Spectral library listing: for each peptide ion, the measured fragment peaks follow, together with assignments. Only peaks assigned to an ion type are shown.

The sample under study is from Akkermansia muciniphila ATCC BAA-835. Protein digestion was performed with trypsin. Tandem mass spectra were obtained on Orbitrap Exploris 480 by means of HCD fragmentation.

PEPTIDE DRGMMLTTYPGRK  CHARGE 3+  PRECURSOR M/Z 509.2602
- [457.288, 100] [y4]
- [129.102, 66] [y1-H2O]
- [591.238, 48] [b5]
- [136.076, 47] [Y immonium]
- [704.323, 36] [b6]
- [721.400, 30] [y6]
- [620.351, 27] [y5]
- [822.449, 19] [y7]
- [229.148, 18] [y4^2+]
- [906.422, 18] [b8]
- [787.354, 15] [b7-H2O]
- [888.409, 14] [b8-H2O]
- [460.196, 13] [b4]
- [503.591, 13] [p-H2O^3+ isotope]
- [805.365, 12] [b7]
- [676.329, 10] [a6]
- [444.708, 10] [b8-H2O^2+]
- [563.243, 8] [a5]
- [104.053, 7] [M immonium]
- [440.262, 7] [y4-NH3]
- [503.256, 7] [p-H2O^3+]
- [310.680, 7] [y5^2+]
- [403.189, 6] [b7^2+]
- [878.427, 6] [a8]
- [147.113, 6] [y1]
- [360.236, 6] [y3]
ID confidence: secure

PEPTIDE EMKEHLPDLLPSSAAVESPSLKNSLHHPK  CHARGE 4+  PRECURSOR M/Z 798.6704
- [993.525, 100] [y19^2+]
- [662.686, 43] [y19^3+]
- [1206.620, 29] [b10]
- [944.998, 23] [y18^2+]
- [901.483, 21] [y17^2+]
- [822.448, 20] [y15^2+]
- [538.265, 20] [b9-H2O^2+]
- [857.962, 15] [y16^2+]
- [1093.536, 13] [b9]
- [547.271, 13] [b9^2+]
- [244.165, 13] [y2]
- [786.928, 13] [y14^2+]
- [603.813, 12] [b10^2+]
- [737.394, 11] [y13^2+]
- [481.724, 10] [b8-H2O^2+]
- [185.092, 10] [internal PS]
- [594.808, 9] [b10-H2O^2+]
- [129.102, 9] [y1-H2O]
- [984.520, 8] [y19-H2O^2+]
- [326.171, 8] [internal LPD]
- [1188.610, 8] [b10-H2O]
- [672.873, 8] [y12^2+]
- [490.729, 8] [b8^2+]
- [414.199, 7] [internal PSSAA]
- [1075.527, 7] [b9-H2O]
- [1257.705, 7] [y11]
- [750.356, 7] [b6-H2O]
- [110.071, 7] [H immonium]
- [629.353, 6] [y11^2+]
- [381.225, 6] [y3]
- [213.087, 6] [internal PD]
- [513.266, 5] [internal PSSAAV]
- [1344.742, 5] [y12]
- [832.441, 5] [y7]
- [1473.788, 4] [y13]
- [233.096, 4] [a2]
- [157.097, 4] [internal PS-CO]
- [980.451, 4] [b8]
- [962.444, 4] [b8-H2O]
ID confidence: secure

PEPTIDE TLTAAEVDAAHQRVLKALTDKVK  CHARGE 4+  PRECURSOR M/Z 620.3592
- [187.144, 100] [a2]
- [755.430, 46] [y21^3+]
- [698.068, 30] [y19^3+]
- [215.139, 28] [b2]
- [897.026, 24] [y16^2+]
- [946.555, 22] [y17^2+]
- [1046.600, 20] [y19^2+]
- [173.092, 19] [internal TA]
- [145.097, 17] [internal TA-CO]
- [721.746, 17] [y20^3+]
- [129.102, 15] [y1-H2O]
- [1011.079, 13] [y18^2+]
- [839.511, 12] [y15^2+]
- [616.104, 10] [p-NH3^4+]
- [631.708, 10] [y17^3+ isotope]
- [615.853, 9] [p-H2O^4+]
- [768.467, 9] [y13^2+]
- [674.393, 8] [y18^3+]
- [147.113, 8] [y1]
- [244.130, 8] [internal DK]
- [373.173, 7] [internal TAAE]
- [201.087, 6] [internal AE]
- [631.374, 6] [y17^3+]
- [774.464, 6] [y7]
- [101.071, 6] [Q immonium]
- [374.276, 5] [y3]
- [803.994, 5] [y14^2+]
- [596.282, 5] [b12-NH3^2+]
- [316.185, 5] [b3]
- [246.181, 4] [y2]
ID confidence: secure

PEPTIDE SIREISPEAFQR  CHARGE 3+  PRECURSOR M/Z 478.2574
- [521.283, 100] [y4]
- [686.383, 89] [b6]
- [747.378, 62] [y6]
- [650.326, 61] [y5]
- [374.193, 55] [y6^2+]
- [599.353, 36] [b5]
- [668.373, 36] [b6-H2O]
- [450.246, 35] [y3]
- [486.268, 34] [b4]
- [658.391, 27] [a6]
- [175.119, 25] [y1]
- [173.128, 21] [a2]
- [227.103, 19] [internal PE]
- [571.358, 18] [a5]
- [632.315, 18] [y5-H2O]
- [199.108, 16] [internal PE-CO]
- [120.081, 12] [F immonium]
- [303.178, 12] [y2]
- [392.221, 12] [b7^2+]
- [365.187, 12] [y6-H2O^2+]
- [912.480, 12] [b8]
- [102.055, 9] [E immonium]
- [616.822, 8] [y10^2+]
- [343.695, 7] [b6^2+]
- [357.224, 7] [b3]
- [185.092, 7] [internal SP]
- [201.123, 6] [b2]
- [834.413, 6] [y7]
ID confidence: secure